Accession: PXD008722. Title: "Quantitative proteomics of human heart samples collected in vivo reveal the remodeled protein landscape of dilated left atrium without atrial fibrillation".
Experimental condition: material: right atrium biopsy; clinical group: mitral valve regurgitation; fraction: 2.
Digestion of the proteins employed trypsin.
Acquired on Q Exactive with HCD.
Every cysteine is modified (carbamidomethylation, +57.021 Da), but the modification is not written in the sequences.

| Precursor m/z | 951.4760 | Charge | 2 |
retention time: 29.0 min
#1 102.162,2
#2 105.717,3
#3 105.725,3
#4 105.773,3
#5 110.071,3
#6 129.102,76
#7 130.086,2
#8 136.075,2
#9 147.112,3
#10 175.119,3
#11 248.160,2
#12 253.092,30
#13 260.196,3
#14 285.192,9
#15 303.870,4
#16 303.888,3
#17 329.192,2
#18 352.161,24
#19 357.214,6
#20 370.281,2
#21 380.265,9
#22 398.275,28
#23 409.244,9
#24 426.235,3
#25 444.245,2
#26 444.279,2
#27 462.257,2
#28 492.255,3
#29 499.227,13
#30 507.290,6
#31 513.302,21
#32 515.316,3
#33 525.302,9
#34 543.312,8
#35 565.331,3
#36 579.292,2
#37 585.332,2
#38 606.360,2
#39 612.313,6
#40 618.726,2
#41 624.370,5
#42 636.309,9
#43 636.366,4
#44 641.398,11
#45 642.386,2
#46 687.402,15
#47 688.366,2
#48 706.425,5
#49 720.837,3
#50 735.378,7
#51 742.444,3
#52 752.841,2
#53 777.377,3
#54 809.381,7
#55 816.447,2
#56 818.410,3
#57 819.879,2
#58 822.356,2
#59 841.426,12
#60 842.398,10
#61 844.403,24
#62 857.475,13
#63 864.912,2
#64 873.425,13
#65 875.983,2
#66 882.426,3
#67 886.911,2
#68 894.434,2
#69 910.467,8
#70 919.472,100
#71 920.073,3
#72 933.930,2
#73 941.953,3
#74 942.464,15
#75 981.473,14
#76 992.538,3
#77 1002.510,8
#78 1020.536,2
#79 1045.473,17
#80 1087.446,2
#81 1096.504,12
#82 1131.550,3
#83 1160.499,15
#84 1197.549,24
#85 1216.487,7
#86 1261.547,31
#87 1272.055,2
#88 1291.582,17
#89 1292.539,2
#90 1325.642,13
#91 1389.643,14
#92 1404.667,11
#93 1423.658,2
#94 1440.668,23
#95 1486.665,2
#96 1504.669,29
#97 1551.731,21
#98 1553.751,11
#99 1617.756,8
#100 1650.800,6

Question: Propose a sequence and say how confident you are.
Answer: GVKIDKTDYM[+15.9949]VGSYGPR [0.99]

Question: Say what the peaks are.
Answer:
- y1 +R, 175.12
- y3 +GP, 329.19
- y4 +Y, 492.26
- y5 +S, 579.29
- y6 +G, 636.31
- y7 +V, 735.38
- y9 +YM[+15.9949], 1045.47
- y10 +D, 1160.50
- y11 +T, 1261.55
- y12 +K, 1389.64
- y13 +D, 1504.67
- y13 2+, 752.84
- y14 +I, 1617.76
- y14 2+, 809.38
- y15 2+ +K, 873.43
- b3 +GVK, 285.19
- b4 +I, 398.28
- b5 +D, 513.30
- b6 +K, 641.40
- b7 +T, 742.44
- b8 +D, 857.48
- b9 +Y, 1020.54
- y8-CH4SO, 818.41
- y9-CH4SO, 981.47
- y10-CH4SO, 1096.50
- y11-CH4SO, 1197.55
- y12-CH4SO, 1325.64
- y13-CH4SO, 1440.67
- y13-H2O, 1486.67
- y13-CH4SO 2+, 720.84
- y14-CH4SO, 1553.75
- y14-CH4SO 2+, 777.38
- y15-CH4SO 2+, 841.43
- y15-NH3 2+, 864.91
- b4-H2O, 380.27
- b6-NH3, 624.37
- a2, 129.10
- a4, 370.28
- a9, 992.54
- precursor-CH4SO 2+, 919.47
- precursor-H2O 2+, 942.46
- internal-KID, 357.21
- immonium Y, 136.08

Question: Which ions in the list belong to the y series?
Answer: y1, y3, y4, y5, y6, y7, y9, y10, y11, y12, y13, y14 and y15.

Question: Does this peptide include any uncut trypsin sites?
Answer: 2, on the C-terminal side of K3 and K6.

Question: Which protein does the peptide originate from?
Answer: Rho GDP-dissociation inhibitor 1 (ARHGDIA, P52565), residues 136 to 152.